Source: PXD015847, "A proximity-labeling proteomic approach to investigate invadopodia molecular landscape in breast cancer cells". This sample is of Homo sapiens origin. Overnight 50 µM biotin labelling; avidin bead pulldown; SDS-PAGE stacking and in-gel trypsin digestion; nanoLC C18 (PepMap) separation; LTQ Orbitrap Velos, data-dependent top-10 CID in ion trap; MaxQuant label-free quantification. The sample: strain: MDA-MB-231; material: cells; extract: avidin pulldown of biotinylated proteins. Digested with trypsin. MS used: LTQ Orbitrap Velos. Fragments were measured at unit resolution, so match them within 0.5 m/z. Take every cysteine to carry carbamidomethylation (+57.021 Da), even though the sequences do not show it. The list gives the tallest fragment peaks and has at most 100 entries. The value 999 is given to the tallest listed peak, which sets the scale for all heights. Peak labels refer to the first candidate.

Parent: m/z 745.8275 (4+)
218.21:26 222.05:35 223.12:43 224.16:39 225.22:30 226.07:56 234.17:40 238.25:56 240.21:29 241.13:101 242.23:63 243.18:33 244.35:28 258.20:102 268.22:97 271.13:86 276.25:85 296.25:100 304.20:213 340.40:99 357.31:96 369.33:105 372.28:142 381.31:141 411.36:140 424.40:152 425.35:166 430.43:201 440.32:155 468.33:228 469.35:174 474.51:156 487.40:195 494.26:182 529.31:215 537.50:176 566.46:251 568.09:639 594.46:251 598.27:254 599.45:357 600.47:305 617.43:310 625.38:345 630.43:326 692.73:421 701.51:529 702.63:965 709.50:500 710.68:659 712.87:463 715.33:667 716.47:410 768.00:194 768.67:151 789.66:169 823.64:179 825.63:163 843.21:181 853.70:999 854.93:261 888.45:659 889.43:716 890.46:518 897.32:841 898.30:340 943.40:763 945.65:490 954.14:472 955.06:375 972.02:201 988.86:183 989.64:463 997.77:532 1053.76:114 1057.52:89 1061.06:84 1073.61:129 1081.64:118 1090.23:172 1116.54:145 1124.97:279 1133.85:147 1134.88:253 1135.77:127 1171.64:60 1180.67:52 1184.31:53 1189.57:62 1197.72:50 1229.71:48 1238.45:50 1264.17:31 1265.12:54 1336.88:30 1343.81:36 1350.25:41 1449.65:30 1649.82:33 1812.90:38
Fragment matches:
268.22 → y4^2
568.09 → y9^2
625.38 → y10^2 +N(+0.98)
768.00 → y13^2 +NGN
853.70 → y15^2 +GN
897.32 → y16^2 +S
954.14 → y17^2 +N
997.77 → y18^2 +S
1090.23 → y20^2 +GQ
1133.85 → y21^2 +S
258.20 → b6^2
715.33 → b8 +TV
430.43 → b10^2 +SG
494.26 → b11^2 +Q
945.65 → b28^3
1116.54 → y9-H2O
1057.52 → b12-NH3
271.13 → a4
372.28 → a5
598.27 → b7-H2O or y16^3
Interpretation: GPSGTDTVSGQSNSGNNGNN(+0.98)GKEREDSWK [favoured, 80%]